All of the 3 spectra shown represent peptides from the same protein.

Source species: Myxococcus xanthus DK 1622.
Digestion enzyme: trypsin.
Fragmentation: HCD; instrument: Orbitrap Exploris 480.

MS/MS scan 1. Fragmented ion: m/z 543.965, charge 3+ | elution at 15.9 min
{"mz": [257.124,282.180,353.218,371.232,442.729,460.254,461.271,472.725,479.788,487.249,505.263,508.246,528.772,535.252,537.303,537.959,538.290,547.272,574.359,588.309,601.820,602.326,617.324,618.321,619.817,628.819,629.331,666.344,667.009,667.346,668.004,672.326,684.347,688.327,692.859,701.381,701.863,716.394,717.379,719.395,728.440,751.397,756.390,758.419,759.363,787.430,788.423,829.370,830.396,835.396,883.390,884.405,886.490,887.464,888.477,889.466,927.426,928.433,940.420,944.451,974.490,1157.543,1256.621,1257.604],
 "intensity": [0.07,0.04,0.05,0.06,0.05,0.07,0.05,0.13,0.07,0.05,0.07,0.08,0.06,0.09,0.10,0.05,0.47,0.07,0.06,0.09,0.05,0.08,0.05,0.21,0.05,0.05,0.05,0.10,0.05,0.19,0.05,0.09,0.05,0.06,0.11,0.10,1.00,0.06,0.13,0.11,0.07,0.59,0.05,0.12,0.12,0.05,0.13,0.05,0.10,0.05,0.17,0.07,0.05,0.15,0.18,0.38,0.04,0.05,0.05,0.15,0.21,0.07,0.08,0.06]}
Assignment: KVAEEN[Deamidated]RLDISQVK (99%)
Assignments:
- 282.18: b3-NH3
- 461.27: y4
- 479.79: y8^2
- 528.77: b9^2
- 537.30: y9^2
- 537.96: prec-H2O^3
- 538.29: prec-NH3^3
- 574.36: y5
- 601.82: y10^2
- 619.82: b11-H2O^2
- 628.82: b11^2
- 666.34: y11^2
- 672.33: b6
- 684.35: b12-NH3^2
- 692.86: b12^2
- 701.86: y12^2
- 751.40: y13^2

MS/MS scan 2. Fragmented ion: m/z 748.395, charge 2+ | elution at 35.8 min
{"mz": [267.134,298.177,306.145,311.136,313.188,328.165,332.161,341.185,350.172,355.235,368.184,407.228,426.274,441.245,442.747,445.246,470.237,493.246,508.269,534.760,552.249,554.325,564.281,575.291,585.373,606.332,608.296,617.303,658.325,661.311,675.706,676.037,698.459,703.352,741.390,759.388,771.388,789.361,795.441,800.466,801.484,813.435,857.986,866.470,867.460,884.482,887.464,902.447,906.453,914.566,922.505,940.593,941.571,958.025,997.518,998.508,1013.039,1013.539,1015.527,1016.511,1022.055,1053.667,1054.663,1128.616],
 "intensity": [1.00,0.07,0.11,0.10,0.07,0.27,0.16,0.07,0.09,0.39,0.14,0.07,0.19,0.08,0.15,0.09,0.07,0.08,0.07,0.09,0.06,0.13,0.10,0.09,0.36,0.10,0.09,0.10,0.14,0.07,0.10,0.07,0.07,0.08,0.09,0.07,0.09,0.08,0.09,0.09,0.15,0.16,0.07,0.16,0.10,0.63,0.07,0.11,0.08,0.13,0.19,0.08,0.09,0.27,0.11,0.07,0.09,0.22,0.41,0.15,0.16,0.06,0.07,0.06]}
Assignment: LIQAQSTAAMLTTF (99%)
Assignments:
- 267.13: y2
- 313.19: int IQA
- 328.17: int QAQ
- 350.17: y3-H2O
- 355.24: b3
- 368.18: y3
- 426.27: b4
- 441.25: int IQAQ
- 554.33: b5
- 795.44: b8-H2O
- 813.44: b8
- 866.47: b9-H2O
- 867.46: b9-NH3
- 884.48: b9
- 997.52: b10-H2O
- 998.51: b10-NH3
- 1015.53: b10
- 1128.62: b11

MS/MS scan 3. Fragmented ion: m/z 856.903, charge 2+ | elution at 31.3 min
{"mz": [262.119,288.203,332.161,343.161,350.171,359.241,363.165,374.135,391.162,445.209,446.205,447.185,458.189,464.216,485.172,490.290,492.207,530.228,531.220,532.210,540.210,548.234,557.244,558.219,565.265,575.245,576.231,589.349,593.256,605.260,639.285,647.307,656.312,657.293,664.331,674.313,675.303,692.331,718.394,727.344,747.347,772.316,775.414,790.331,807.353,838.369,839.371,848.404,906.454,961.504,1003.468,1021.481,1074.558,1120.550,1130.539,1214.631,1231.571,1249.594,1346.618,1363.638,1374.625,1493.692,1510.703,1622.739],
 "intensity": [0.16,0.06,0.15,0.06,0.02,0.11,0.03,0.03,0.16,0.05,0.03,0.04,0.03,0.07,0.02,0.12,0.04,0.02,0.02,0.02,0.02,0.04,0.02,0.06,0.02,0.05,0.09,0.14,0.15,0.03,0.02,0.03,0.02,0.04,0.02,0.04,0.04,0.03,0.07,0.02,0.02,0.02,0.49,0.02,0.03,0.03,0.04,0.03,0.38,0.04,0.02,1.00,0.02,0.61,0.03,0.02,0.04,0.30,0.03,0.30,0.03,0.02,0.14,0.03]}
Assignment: TTFNEVDMGEVMALR (99%)
Assignments:
- 262.12: int FN
- 288.20: y2
- 332.16: b3-H2O
- 343.16: int NEV
- 350.17: b3
- 359.24: y3
- 363.17: int TFN
- 391.16: int FNE
- 446.21: b4-H2O
- 447.19: b4-NH3
- 458.19: int NEVD
- 464.22: b4
- 492.21: int TFNE
- 565.27: a5
- 575.25: b5-H2O
- 576.23: b5-NH3
- 589.35: y5
- 593.26: b5
- 664.33: a6
- 674.31: b6-H2O
- 675.30: b6-NH3
- 692.33: b6
- 718.39: y6
- 747.35: y13-NH3^2
- 775.41: y7
- 790.33: b7-NH3
- 807.35: b7
- 906.45: y8
- 1003.47: y9-H2O
- 1021.48: y9
- 1120.55: y10
- 1249.59: y11
- 1346.62: y12-NH3
- 1363.64: y12
- 1510.70: y13

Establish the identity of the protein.
Dihydrolipoyllysine-residue succinyltransferase component of 2-oxoglutarate dehydrogenase complex (sucB, Q1CZK2).

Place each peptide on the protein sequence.
KVAEENRLDISQVK (117-130), LIQAQSTAAMLTTF (185-198), TTFNEVDMGEVMALR (196-210).

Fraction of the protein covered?
Of the 398 residues in the protein, the peptides cover 40, or 10%.